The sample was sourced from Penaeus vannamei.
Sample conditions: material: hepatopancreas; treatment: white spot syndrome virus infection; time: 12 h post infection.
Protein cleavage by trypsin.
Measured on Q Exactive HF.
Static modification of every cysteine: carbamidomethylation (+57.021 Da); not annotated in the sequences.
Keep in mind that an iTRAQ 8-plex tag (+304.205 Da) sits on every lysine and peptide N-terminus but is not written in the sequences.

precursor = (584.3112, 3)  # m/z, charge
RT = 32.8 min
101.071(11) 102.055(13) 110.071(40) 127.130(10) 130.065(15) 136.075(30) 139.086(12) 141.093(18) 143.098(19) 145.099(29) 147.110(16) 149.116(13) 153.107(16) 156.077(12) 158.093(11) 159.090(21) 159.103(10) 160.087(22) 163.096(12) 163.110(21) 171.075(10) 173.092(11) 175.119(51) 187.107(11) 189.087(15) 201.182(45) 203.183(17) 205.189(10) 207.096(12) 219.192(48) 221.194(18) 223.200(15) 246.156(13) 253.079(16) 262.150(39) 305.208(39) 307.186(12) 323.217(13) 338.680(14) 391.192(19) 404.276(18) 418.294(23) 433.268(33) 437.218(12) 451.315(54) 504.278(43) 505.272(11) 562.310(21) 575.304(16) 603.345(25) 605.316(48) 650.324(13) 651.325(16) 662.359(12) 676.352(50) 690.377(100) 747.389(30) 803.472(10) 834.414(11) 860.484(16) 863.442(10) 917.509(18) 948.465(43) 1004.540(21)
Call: QGDAASGGISVIESR
Assignment confidence: 99%
Other contenders: none close
Bonds covered: 13 of 14
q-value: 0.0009
Measured neutral mass: 1749.912 Da
Matched peaks:
* 690.377 = y6
* 175.119 = y1
* 676.352 = b4
* 605.316 = b3
* 504.278 = y4
* 948.465 = b8
* 262.150 = y2
* 433.268 = b1
* 747.389 = b5
* 603.345 = y5
* 1004.540 = y10
* 391.192 = y3
* 917.509 = y9
* 651.325 = y14-17^2+
* 860.484 = y8
* 102.055 = imm. E
* 187.107 = internal SV
* 158.093 = y1-17
* 101.071 = imm. Q
* 834.414 = b6
* 803.472 = y7